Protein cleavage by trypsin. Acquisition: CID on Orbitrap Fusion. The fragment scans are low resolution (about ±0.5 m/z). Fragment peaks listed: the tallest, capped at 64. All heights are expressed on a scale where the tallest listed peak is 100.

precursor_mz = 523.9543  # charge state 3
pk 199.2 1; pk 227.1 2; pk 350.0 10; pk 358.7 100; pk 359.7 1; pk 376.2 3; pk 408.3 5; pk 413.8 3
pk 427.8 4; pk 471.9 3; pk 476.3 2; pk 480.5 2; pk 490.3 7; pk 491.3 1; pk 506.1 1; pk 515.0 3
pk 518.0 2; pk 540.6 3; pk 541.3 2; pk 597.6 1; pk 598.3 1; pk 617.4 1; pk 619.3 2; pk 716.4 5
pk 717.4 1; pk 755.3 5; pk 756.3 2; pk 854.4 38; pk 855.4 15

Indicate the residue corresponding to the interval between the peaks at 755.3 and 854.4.
Gap of 99.1 observed, consistent with residue mass 99.1 for valine (V).

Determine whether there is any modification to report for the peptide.
Yes (a TMT 6/10/11-plex tag on K11).

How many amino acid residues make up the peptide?
Its length is 11 residues.

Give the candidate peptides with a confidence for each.
DIHELFVPENK[+229.1629]
ID confidence: 99%

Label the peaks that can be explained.
358.7 y4^2+ | 376.2 y1 | 408.3 y5^2+ | 427.8 b7^2+ | 476.3 b8^2+ | 490.3 y2 | 491.3 y2 isotope | 540.6 b9^2+ | 619.3 y3 | 716.4 y4 | 717.4 y4 isotope | 755.3 b6 | 756.3 b6 isotope | 854.4 b7 | 855.4 b7 isotope

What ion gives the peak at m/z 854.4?
m/z: 854.4 | Ion: b7 | Description: the first 7 residues (DIHELFV), charge 1+

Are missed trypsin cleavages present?
Count: 0.

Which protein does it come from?
Bifunctional 3'-phosphoadenosine 5'-phosphosulfate synthase 2 (PAPSS2, O95340), residues 223 to 233.

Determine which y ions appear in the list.
y1, y2, y3, y4 and y5.